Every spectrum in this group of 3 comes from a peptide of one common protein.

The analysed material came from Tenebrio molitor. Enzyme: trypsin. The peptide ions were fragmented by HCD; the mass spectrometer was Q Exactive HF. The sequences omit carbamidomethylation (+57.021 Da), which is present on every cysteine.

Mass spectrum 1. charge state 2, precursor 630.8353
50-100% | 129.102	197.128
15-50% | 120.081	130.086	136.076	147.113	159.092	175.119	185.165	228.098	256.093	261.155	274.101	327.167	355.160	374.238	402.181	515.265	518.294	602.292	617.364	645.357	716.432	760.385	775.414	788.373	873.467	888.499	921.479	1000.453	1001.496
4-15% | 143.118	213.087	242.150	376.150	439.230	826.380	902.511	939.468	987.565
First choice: DGTVLCQLINK (0.99)
Marked peaks:
y1 147.11
y2 261.16
y3 374.24
y6 775.41
y7 888.50
y8 987.57
b3 274.10
y1-H2O 129.10
y1-NH3 130.09
b3-H2O 256.09
b4-H2O 355.16
int. LCQ 402.18
int. LCQL 515.27

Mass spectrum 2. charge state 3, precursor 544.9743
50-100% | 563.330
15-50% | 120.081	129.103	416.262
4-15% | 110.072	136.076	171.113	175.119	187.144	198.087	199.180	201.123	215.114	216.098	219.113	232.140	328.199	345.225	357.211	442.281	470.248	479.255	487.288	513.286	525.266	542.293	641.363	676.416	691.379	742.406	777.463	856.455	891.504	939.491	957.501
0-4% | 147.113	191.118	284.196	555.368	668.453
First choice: KDIGQVTNTIFALGR (0.99)
Marked peaks:
y1 175.12
y2 232.14
y3 345.23
y4 416.26
y5 563.33
y6 676.42
y7 777.46
y8 891.50
b3 357.21
b5 542.29
b6 641.36
b7 742.41
b8 856.46
b9 957.50
b9^2+ 479.26
y2-NH3 215.11
y3-NH3 328.20
b5-NH3 525.27
b9-H2O 939.49
b9-H2O^2+ 470.25
int. IG 171.11
int. FA-CO 191.12
int. TN-H2O 198.09
int. VT 201.12
int. TN 216.10
int. FA 219.11
immonium F 120.08

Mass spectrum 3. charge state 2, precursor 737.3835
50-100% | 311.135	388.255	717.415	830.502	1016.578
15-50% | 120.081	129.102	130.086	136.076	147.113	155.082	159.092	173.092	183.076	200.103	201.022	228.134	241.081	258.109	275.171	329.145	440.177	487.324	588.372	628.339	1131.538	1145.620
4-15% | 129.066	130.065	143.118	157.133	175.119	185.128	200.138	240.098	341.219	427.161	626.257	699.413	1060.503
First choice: EAQEWIETVLGAK (0.98)
Marked peaks:
y1 147.11
y3 275.17
y4 388.26
y5 487.32
y6 588.37
y7 717.42
y8 830.50
y9 1016.58
y10 1145.62
b3 329.15
y1-H2O 129.10
y1-NH3 130.09
y2-H2O 200.14
y11-H2O^2+ 628.34
b2-H2O 183.08
b3-H2O 311.14
b4-H2O 440.18
b5-H2O 626.26
a2 173.09
int. GA 129.07
int. AQ 200.10
int. QE-H2O 240.10
int. QE 258.11
int. VLGA 341.22
immonium W 159.09

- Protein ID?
  Calponin-homology (CH) domain-containing protein (GEV33_013772, A0A8J6L2B6).

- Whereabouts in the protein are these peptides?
  EAQEWIETVLGAK (22-34), DGTVLCQLINK (47-57), KDIGQVTNTIFALGR (106-120).

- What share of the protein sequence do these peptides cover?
  Residue count: 39 covered of 280 total (14%).